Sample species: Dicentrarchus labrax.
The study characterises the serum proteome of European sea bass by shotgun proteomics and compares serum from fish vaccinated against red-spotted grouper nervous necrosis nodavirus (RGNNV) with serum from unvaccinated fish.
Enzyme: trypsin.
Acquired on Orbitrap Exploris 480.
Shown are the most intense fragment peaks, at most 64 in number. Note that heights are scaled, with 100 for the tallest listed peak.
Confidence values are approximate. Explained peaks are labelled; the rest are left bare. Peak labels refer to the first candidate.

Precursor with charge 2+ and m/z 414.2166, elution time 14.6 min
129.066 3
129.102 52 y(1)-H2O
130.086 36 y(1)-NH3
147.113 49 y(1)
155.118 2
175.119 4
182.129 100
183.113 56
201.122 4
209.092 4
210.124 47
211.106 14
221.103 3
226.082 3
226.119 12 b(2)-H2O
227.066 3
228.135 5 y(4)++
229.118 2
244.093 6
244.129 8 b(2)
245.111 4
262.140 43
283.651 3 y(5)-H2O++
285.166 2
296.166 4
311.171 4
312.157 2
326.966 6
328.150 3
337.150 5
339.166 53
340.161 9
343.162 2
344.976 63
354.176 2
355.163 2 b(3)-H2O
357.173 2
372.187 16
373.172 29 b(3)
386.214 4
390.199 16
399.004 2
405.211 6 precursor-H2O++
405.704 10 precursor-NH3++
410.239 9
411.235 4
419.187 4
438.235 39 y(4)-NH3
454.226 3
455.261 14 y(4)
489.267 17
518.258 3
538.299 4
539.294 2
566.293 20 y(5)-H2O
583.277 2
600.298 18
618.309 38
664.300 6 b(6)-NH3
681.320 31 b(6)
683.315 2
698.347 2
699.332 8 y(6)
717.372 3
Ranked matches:
1. KDEPPNK, 0.60